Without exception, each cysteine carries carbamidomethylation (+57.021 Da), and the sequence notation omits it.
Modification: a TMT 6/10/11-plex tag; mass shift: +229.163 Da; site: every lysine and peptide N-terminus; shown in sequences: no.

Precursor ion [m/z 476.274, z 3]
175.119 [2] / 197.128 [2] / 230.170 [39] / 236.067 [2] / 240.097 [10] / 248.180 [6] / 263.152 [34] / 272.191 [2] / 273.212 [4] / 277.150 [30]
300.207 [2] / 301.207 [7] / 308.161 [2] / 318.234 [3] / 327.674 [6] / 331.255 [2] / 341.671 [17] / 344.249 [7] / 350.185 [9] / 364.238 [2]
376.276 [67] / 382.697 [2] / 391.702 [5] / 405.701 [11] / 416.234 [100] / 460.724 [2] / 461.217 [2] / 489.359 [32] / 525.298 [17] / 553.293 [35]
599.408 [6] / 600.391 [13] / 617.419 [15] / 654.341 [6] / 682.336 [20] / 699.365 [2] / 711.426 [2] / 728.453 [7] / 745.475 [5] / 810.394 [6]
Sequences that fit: {"ADHEQQIK": 0.99}
Elemental formula: C56[13C]8H105N15[15N]2O19; Matched intensity: 81%; Cleavages seen: 7 of 7; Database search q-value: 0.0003; Protein: Mitotic spindle assembly checkpoint protein MAD1 (MAD1L1, Q9Y6D9); Protein positions: 219-226; Protein's organism: Homo sapiens; Measured neutral mass: 1425.800 Da
Fragment assignments: 230.170 [cleaved tag], 273.212 [a1+], 277.150 [b3++], 301.207 [b1+], 341.671 [b4++], 376.276 [y1+], 405.701 [b5++], 416.234 [b2+], 460.724 [b6-H2O++], 461.217 [b6-NH3++], 489.359 [y2+], 525.298 [a3+], 553.293 [b3+], 599.408 [y3-H2O+], 600.391 [y3-NH3+], 617.419 [y3+], 654.341 [a4+], 682.336 [b4+], 728.453 [y4-NH3+], 745.475 [y4+], 810.394 [b5+]

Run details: Species of origin: Homo sapiens. The sample: material: lung tissue; clinical group: never-smoker lung adenocarcinoma without EGFR or ALK alteration; extract: tryptic peptides, high-pH reversed-phase fraction, global proteome; fraction: 23. The protein sample was treated with trypsin for digestion. The instrument was Q Exactive, and the fragmentation method was HCD.